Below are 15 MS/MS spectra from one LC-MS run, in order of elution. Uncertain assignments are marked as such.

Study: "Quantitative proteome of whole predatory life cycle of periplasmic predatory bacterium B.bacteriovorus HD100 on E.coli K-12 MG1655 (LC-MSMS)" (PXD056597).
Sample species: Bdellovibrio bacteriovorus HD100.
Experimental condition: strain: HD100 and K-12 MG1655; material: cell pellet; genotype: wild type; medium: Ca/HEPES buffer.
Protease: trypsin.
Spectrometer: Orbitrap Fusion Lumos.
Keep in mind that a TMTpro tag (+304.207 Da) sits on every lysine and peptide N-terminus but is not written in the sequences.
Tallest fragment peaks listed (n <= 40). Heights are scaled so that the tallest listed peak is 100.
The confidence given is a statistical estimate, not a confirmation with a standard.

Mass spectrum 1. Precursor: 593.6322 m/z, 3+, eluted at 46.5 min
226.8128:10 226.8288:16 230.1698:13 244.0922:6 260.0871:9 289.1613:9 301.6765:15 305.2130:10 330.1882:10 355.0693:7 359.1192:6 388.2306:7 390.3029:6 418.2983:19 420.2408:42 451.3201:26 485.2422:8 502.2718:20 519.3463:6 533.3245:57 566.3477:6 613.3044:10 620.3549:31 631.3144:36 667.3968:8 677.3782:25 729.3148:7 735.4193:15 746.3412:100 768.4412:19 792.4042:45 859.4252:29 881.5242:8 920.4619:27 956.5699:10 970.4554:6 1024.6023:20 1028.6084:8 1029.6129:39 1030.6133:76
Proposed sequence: DISGDQIDENVNR
Estimated confidence: very strong, 99%
Other candidates: none
Peaks accounted for: 244.0922 (internal DQ) | 260.0871 (internal SGD) | 289.1613 (y2) | 305.2130 (tag ion) | 359.1192 (internal DEN) | 388.2306 (y3) | 420.2408 (b1) | 485.2422 (y4-17) | 502.2718 (y4) | 533.3245 (b2) | 613.3044 (y5-18) | 620.3549 (b3) | 631.3144 (y5) | 677.3782 (b4) | 729.3148 (y6-17) | 746.3412 (y6) | 792.4042 (b5) | 859.4252 (y7) | 920.4619 (b6) | 970.4554 (y8-17)

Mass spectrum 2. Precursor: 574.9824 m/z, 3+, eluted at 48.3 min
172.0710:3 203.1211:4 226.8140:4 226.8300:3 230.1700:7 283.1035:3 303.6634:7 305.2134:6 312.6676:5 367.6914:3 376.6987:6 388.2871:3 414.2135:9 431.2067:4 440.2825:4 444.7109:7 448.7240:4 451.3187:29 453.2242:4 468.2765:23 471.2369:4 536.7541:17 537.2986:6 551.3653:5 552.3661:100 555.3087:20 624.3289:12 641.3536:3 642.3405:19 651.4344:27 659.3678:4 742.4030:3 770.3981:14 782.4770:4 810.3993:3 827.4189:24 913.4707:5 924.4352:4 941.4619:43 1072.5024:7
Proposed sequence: YSSQGNMVTK
Estimated confidence: very strong, 99%
Other candidates: none
Peaks accounted for: 172.0710 (internal GN) | 305.2134 (tag ion) | 440.2825 (a1) | 451.3187 (y1) | 468.2765 (b1) | 537.2986 (b2-18) | 552.3661 (y2) | 555.3087 (b2) | 624.3289 (b3-18) | 642.3405 (b3) | 651.4344 (y3) | 742.4030 (a4) | 770.3981 (b4) | 782.4770 (y4) | 810.3993 (b5-17) | 827.4189 (b5) | 913.4707 (a6) | 924.4352 (b6-17) | 941.4619 (b6) | 1072.5024 (b7)

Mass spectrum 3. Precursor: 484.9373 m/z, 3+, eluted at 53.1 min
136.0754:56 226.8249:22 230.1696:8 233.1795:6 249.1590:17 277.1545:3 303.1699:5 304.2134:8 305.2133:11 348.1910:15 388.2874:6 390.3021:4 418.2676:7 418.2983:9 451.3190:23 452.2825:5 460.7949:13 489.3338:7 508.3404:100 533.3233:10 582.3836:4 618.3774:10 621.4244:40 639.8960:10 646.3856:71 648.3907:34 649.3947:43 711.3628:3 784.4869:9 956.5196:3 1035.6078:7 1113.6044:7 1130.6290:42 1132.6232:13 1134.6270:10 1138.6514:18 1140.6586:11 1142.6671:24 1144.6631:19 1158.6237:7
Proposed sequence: FGSDQYK
Estimated confidence: strong, 90%
Other candidates: none
Peaks accounted for: 136.0754 (imm Y) | 305.2133 (tag ion) | 451.3190 (y1) | 452.2825 (b1) | 711.3628 (b4)

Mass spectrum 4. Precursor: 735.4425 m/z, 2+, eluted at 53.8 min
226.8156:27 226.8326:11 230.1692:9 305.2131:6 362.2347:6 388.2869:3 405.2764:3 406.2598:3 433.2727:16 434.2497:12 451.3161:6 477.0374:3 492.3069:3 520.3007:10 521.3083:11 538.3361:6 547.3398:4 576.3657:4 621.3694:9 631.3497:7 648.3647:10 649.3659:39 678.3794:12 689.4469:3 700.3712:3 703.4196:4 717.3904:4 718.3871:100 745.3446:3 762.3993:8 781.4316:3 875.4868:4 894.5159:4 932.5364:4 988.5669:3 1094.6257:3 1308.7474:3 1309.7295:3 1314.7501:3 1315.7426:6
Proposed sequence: ASIINESK
Estimated confidence: strong, 90%
Other candidates: none
Peaks accounted for: 305.2131 (tag ion) | 451.3161 (y1) | 576.3657 (b3) | 689.4469 (b4) | 781.4316 (y4) | 894.5159 (y5) | 932.5364 (b6) | 1094.6257 (y7)

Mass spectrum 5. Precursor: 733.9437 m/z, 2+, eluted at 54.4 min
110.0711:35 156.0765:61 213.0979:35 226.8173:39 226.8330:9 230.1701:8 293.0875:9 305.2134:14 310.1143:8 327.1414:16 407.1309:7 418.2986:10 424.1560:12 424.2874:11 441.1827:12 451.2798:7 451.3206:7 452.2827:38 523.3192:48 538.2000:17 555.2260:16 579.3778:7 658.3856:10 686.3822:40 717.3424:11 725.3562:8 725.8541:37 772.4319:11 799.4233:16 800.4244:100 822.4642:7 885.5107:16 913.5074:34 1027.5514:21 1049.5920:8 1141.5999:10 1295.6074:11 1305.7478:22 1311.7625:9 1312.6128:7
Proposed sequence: LAGVGADAGK
Estimated confidence: weak, 45%
Other candidates: ILNDQGAK (weak, 45%)
The fragments do not clearly separate these candidates.
Peaks accounted for, taking the likeliest candidate: 305.2134 (tag ion) | 418.2986 (b1) | 451.3206 (y1) | 579.3778 (y3) | 822.4642 (y6) | 1049.5920 (y9)

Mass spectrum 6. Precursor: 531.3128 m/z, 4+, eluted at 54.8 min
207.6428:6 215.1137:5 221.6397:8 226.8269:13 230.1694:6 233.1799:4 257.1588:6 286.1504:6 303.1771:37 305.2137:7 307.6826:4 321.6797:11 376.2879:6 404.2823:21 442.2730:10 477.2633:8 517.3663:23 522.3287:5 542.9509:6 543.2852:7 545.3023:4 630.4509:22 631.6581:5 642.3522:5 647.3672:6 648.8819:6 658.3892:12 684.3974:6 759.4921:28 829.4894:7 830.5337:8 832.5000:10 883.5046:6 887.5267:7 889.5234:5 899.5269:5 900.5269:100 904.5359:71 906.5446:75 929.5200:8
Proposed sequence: HAELADKYALQVR
Estimated confidence: strong, 85%
Other candidates: another sequence or form (very weak, 15%)
Peaks accounted for: 221.6397 (b1^2+) | 257.1588 (b2^2+) | 305.2137 (tag ion) | 321.6797 (b3^2+) | 442.2730 (b1) | 642.3522 (b3) | 648.8819 (y8^2+) | 684.3974 (y9^2+)
Probably mixed in: VLIEAGR (2+, m/z 531.34): 303.1771 (y3) | 517.3663 (b2) | 545.3023 (y5) | 630.4509 (b3) | 658.3892 (y6) | 759.4921 (b4) | 830.5337 (b5)

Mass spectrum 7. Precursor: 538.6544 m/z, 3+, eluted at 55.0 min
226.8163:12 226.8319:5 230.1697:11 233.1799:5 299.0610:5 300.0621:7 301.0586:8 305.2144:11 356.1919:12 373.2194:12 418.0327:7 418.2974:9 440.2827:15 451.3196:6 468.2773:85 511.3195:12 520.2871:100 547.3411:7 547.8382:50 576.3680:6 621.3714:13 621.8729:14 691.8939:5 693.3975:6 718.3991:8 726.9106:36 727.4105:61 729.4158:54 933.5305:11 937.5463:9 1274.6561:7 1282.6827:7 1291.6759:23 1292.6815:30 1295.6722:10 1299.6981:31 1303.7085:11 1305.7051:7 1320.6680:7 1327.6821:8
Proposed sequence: LEKDFPTR
Estimated confidence: strong, 95%
Other candidates: none
Peaks accounted for: 305.2144 (tag ion) | 356.1919 (y3-17) | 373.2194 (y3) | 418.2974 (b1) | 520.2871 (y4) | 547.3411 (b2) | 547.8382 (b4^2+) | 621.3714 (b5^2+) | 621.8729 (b5^2+ isotope)

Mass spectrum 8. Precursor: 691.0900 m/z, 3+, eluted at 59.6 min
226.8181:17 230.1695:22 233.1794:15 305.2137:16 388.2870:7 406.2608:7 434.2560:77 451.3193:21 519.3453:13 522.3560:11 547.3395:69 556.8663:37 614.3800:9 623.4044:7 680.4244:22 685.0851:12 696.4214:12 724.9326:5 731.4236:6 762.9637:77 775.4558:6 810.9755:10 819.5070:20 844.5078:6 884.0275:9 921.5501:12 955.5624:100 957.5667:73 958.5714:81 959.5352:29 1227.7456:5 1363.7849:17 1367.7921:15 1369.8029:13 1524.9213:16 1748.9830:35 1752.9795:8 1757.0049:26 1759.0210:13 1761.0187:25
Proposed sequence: EIPSLDKGTAK
Estimated confidence: very strong, 99%
Other candidates: none
Peaks accounted for: 305.2137 (tag ion) | 406.2608 (a1) | 434.2560 (b1) | 451.3193 (y1) | 519.3453 (a2) | 522.3560 (y2) | 547.3395 (b2) | 556.8663 (y5^2+) | 614.3800 (y6^2+) | 623.4044 (y3) | 680.4244 (y4) | 685.0851 (precursor-18^3+) | 696.4214 (b7^2+) | 724.9326 (b8^2+) | 731.4236 (b4) | 762.9637 (y9^2+) | 775.4558 (b9^2+) | 810.9755 (b10^2+) | 819.5070 (y10^2+) | 844.5078 (b5) | 959.5352 (b6) | 1227.7456 (y6) | 1524.9213 (y9)

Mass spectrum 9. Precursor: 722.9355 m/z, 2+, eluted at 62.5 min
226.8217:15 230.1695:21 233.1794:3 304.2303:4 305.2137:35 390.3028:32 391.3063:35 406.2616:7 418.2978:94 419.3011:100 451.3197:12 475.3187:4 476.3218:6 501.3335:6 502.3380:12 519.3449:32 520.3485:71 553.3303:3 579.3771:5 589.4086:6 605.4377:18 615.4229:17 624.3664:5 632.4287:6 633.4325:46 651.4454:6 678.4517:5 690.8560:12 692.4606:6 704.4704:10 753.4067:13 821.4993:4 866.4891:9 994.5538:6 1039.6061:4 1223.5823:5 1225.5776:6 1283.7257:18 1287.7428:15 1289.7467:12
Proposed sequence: TFAELQK
Estimated confidence: strong, 90%
Other candidates: none
Peaks accounted for: 305.2137 (tag ion) | 406.2616 (b1) | 451.3197 (y1) | 553.3303 (b2) | 579.3771 (y2) | 624.3664 (b3) | 692.4606 (y3) | 753.4067 (b4) | 821.4993 (y4) | 866.4891 (b5) | 994.5538 (b6) | 1039.6061 (y6)

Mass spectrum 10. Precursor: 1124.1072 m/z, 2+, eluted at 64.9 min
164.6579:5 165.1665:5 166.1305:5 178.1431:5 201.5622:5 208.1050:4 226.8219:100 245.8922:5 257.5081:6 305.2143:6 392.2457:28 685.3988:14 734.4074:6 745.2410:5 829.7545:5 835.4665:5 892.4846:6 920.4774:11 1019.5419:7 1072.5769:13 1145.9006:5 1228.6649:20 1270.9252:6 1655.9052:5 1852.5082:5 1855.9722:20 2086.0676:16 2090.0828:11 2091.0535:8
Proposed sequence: SPTGSWVGVNTATPNTVVR
Estimated confidence: strong, 90%
Other candidates: none
Peaks accounted for: 305.2143 (tag ion) | 392.2457 (b1) | 685.3988 (y6) | 734.4074 (b5) | 892.4846 (a6) | 920.4774 (b6) | 1019.5419 (b7) | 1072.5769 (y10) | 1228.6649 (y12) | 1855.9722 (y18)

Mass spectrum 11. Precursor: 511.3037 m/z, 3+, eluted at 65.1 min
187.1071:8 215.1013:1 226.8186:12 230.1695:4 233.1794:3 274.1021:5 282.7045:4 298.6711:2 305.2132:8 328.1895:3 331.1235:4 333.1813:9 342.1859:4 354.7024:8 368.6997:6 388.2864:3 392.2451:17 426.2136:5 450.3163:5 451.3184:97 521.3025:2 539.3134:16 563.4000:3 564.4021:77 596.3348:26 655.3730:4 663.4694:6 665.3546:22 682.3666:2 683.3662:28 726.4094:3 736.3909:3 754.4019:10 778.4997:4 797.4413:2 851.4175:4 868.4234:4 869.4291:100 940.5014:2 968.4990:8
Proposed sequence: SFGSADVLK
Estimated confidence: very strong, 99%
Other candidates: none
Peaks accounted for: 187.1071 (internal DV-28) | 215.1013 (internal DV) | 274.1021 (internal SAD) | 282.7045 (y2^2+) | 305.2132 (tag ion) | 331.1235 (internal GSAD) | 392.2451 (b1) | 451.3184 (y1) | 521.3025 (b2-18) | 539.3134 (b2) | 564.4021 (y2) | 596.3348 (b3) | 655.3730 (a4) | 663.4694 (y3) | 665.3546 (b4-18) | 683.3662 (b4) | 726.4094 (a5) | 736.3909 (b5-18) | 754.4019 (b5) | 778.4997 (y4) | 851.4175 (b6-18) | 869.4291 (b6) | 940.5014 (a7) | 968.4990 (b7)

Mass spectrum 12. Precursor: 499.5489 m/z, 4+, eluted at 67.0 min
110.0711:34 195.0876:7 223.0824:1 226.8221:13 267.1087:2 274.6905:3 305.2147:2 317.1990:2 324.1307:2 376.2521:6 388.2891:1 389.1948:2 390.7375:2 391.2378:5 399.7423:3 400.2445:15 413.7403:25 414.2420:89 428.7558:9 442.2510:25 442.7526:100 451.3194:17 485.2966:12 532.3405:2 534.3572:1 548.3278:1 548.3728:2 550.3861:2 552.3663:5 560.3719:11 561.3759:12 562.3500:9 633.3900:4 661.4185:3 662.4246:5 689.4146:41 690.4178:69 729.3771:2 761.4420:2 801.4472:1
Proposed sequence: ASVAQNVILNETK
Estimated confidence: strong, 90%
Other candidates: none
Peaks accounted for: 305.2147 (tag ion) | 376.2521 (b1) | 451.3194 (y1) | 534.3572 (a3) | 552.3663 (y2) | 562.3500 (b3) | 633.3900 (b4) | 761.4420 (b5)

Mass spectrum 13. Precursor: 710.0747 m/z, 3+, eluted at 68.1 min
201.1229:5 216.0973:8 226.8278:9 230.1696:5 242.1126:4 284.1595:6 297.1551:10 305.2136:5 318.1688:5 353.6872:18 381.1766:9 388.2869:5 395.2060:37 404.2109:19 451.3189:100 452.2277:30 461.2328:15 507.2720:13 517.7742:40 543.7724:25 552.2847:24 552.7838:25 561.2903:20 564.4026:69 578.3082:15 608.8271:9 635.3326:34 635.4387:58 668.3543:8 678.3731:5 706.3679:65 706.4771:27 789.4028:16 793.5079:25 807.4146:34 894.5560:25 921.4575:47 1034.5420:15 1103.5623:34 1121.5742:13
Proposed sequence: SDAGATNLSITSAALK
Estimated confidence: very strong, 99%
Other candidates: none
Peaks accounted for: 201.1229 (internal LS) | 216.0973 (internal TN) | 305.2136 (tag ion) | 451.3189 (y1) | 507.2720 (b2) | 564.4026 (y2) | 578.3082 (b3) | 635.3326 (b4) | 635.4387 (y3) | 678.3731 (a5) | 706.3679 (b5) | 706.4771 (y4) | 789.4028 (b6-18) | 793.5079 (y5) | 807.4146 (b6) | 894.5560 (y6) | 921.4575 (b7) | 1034.5420 (b8) | 1103.5623 (b9-18) | 1121.5742 (b9)

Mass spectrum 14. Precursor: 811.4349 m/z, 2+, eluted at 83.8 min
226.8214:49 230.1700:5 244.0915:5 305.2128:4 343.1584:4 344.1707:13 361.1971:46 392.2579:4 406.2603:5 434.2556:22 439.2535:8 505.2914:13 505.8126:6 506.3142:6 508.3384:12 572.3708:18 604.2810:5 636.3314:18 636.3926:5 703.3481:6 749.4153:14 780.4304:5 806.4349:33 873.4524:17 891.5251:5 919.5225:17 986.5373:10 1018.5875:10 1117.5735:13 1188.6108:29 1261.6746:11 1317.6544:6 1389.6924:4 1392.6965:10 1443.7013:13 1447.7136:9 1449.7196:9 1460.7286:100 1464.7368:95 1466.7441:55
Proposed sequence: EAMLGIVNEWR
Estimated confidence: very strong, 99%
Other candidates: none
Peaks accounted for: 305.2128 (tag ion) | 343.1584 (internal VNE) | 344.1707 (y2-17) | 361.1971 (y2) | 406.2603 (a1) | 434.2556 (b1) | 505.2914 (b2) | 604.2810 (y4) | 636.3314 (b3) | 703.3481 (y5) | 749.4153 (b4) | 806.4349 (b5) | 873.4524 (y7) | 891.5251 (a6) | 919.5225 (b6) | 986.5373 (y8) | 1018.5875 (b7) | 1117.5735 (y9) | 1188.6108 (y10) | 1261.6746 (b9)

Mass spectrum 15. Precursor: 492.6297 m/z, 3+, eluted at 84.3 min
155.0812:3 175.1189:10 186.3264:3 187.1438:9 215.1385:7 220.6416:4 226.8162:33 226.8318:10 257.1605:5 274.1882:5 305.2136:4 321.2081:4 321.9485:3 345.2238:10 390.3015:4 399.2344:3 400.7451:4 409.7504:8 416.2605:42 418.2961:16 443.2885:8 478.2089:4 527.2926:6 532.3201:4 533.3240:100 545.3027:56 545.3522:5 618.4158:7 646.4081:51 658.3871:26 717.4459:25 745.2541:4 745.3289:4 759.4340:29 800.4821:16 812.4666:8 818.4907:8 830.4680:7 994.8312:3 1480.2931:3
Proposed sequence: IDIATLEAAVR
Estimated confidence: very strong, 99%
Other candidates: none
Peaks accounted for: 175.1189 (y1) | 187.1438 (internal TL-28) | 215.1385 (internal TL) | 257.1605 (y2-17) | 274.1882 (y2) | 305.2136 (tag ion) | 345.2238 (y3) | 390.3015 (a1) | 399.2344 (y4-17) | 416.2605 (y4) | 418.2961 (b1) | 527.2926 (y5-18) | 533.3240 (b2) | 545.3027 (y5) | 618.4158 (a3) | 646.4081 (b3) | 658.3871 (y6) | 717.4459 (b4) | 759.4340 (y7) | 800.4821 (b5-18) | 812.4666 (y8-18) | 818.4907 (b5) | 830.4680 (y8)